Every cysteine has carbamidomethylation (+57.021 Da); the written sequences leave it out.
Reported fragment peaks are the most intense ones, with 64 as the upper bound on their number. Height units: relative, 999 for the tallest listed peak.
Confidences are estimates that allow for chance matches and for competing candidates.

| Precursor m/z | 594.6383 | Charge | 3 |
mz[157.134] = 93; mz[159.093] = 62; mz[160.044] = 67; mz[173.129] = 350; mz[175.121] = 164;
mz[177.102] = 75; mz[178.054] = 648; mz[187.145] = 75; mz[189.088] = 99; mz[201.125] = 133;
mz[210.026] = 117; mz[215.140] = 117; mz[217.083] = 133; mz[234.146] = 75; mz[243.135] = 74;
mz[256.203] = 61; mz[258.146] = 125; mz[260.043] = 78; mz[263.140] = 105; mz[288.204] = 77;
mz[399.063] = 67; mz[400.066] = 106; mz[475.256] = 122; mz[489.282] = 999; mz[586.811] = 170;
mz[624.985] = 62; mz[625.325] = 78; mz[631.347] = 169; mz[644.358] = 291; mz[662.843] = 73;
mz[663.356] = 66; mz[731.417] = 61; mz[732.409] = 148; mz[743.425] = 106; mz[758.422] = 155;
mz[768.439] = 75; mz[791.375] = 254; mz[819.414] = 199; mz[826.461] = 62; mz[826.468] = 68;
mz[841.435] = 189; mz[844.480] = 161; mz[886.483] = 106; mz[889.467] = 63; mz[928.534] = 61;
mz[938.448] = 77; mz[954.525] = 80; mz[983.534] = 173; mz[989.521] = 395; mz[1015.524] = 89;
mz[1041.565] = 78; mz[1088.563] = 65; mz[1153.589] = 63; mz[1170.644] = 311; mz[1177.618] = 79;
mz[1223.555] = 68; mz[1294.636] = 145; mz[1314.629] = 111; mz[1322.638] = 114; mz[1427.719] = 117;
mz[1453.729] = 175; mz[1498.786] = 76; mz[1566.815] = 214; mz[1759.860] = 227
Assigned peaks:
y5: 475.26
y7 +GV: 631.35
y8 +C: 791.38
y9 +F: 938.45
b5: 644.36
b6 +V: 743.43
b7 +T: 844.48
b7-H2O: 826.46
ID: QRPYVVTFCGVN(deam)GVGK
Reliability: 0.80
Measured neutral mass: 1780.893 Da

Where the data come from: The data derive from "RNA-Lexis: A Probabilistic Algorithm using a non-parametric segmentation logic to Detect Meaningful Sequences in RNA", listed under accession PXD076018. The sample derives from Homo sapiens. The digesting enzyme was trypsin. Acquisition instrument: Orbitrap Exploris 480. Fragment m/z values are singly charged equivalents where a charge could be assigned, and as recorded otherwise.